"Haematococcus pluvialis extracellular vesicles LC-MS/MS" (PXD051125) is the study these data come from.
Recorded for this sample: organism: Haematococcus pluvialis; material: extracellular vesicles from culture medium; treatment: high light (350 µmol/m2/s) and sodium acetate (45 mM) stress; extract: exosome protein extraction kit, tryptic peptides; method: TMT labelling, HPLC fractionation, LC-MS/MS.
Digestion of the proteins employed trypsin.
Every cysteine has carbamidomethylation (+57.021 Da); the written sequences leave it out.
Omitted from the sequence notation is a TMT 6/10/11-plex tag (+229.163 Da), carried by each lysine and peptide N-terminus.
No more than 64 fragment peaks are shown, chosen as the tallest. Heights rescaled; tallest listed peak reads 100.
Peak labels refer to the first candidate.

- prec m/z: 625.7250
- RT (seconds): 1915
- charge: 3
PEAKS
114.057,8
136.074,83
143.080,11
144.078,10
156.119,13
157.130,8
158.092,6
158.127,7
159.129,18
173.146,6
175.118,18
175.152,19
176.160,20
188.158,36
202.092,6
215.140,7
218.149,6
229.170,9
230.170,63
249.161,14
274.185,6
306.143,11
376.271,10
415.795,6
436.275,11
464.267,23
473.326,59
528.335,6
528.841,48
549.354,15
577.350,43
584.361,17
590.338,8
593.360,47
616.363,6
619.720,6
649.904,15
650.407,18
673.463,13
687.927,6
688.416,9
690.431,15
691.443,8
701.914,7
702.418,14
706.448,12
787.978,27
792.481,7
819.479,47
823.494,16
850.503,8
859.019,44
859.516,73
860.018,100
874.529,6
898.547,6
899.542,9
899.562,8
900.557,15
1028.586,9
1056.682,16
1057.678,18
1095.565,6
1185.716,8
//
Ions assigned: immonium Y (136.074) | intact tag (230.170) | y1 (376.271) | y3(2+) (415.795) | a2 (436.275) | b2 (464.267) | y2 (473.326) | y5(2+) (528.841) | a3 (549.354) | b3 (577.350) | y6-H2O(2+) (584.361) | y6(2+) (593.360) | precursor-H2O(3+) (619.720) | y7(2+) (649.904) | y7(2+) iso1 (650.407) | b4 (690.431) | b8(2+) (701.914) | y8(2+) (706.448) | y9(2+) (787.978) | b5 (819.479) | y5 (1056.682) | y5 iso1 (1057.678) | y6 (1185.716)
Peptide: AYIIEPEKPK - 99%
Modifications: only the fixed ones
Calculated monoisotopic mass: 1874.1486 Da
Mass error: +2.5 ppm
Share of listed intensity explained: 50%
Backbone bonds with an ion: 8 of 9
Residues whose order the peaks leave open: P6-E7